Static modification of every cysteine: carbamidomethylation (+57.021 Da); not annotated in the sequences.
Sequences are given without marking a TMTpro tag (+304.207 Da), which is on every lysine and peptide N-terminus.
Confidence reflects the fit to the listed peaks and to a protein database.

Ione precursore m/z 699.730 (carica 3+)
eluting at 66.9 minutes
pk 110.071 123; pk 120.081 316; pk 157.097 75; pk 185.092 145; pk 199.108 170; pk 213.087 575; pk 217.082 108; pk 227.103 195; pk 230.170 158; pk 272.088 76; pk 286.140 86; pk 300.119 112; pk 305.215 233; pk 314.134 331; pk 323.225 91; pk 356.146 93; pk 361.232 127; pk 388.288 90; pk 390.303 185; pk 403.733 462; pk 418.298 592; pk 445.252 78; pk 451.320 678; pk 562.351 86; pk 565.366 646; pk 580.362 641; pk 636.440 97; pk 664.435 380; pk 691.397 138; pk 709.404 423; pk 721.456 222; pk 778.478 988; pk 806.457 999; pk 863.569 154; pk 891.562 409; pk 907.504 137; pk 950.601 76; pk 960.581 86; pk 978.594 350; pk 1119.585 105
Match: IFVGGLSPDTPEEK 99%
Formula: C83[13C]14H155N17[15N]4O29; Theoretical neutral mass: 2096.1651 Da; Backbone bonds with an ion: 12 of 13; Taxon: Homo sapiens; Observed mass: 2096.168 Da
Labelled peaks: 120.08 imm(F), 157.10 int. VG, 185.09 int. SP, 199.11 int. TP, 213.09 int. PD, 217.08 int. DT, 227.10 int. PE, 300.12 int. SPD, 305.22 cleaved tag, 314.13 int. PDT, 356.15 int. PEE, 390.30 a1, 403.73 y4++, 418.30 b1, 445.25 y5-H2O++, 451.32 y1, 562.35 y2-H2O, 565.37 b2, 580.36 y2, 636.44 a3, 664.44 b3, 691.40 y3-H2O, 709.40 y3, 721.46 b4, 778.48 b5, 806.46 y4, 863.57 a6, 891.56 b6, 907.50 y5, 950.60 a7, 960.58 b7-H2O, 978.59 b7, 1119.59 y7

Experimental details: The specimen is from Homo sapiens. Experimental condition: strain: HEC-50B; material: cells; time: 12 days culture; extract: phosphopeptides (Fe-NTA enrichment); mixed conditions: wild type and MAPK14 knockout, 2D monolayer and 3D spheroid; fraction: 1. Digest: trypsin. Instrument = Orbitrap Exploris 480; fragmentation = HCD.